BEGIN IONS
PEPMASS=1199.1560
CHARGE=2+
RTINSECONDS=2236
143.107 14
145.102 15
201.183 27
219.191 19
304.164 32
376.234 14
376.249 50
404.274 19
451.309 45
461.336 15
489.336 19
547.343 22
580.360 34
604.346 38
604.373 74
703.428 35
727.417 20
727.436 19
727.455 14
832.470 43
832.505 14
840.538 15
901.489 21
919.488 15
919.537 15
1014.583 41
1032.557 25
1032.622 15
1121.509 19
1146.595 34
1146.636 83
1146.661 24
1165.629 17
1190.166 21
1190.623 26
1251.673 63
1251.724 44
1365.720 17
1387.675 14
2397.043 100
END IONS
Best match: [iTRAQ8plex]-ALDVESLNPGEQIFEK[iTRAQ8plex]
Estimated confidence: 99%
Modified residues: an iTRAQ 8-plex tag on the N-terminus and an iTRAQ 8-plex tag on K16
Calculated monoisotopic mass: 2396.3049 Da
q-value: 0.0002
Source protein: Phosphotransferase (Ahy_B05g074721, A0A444YZK1)
Neutral mass: 2396.297 Da
Order taken from the database: P9-Q12
Fragment annotation: 376.249 = b1, 451.309 = y1, 461.336 = a2, 489.336 = b2, 580.360 = y2, 604.373 = b3, 703.428 = b4, 727.436 = y3, 832.470 = b5, 840.538 = y4, 901.489 = b6-H2O, 919.488 = b6, 1014.583 = b7-H2O, 1032.557 = b7, 1146.636 = b8, 1190.166 = precursor-H2O++, 1190.623 = precursor-NH3++, 1251.673 = y8, 1365.720 = y9

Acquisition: The sample is from Arachis hypogaea. Proteolysis was carried out with trypsin. Acquired on TripleTOF 5600.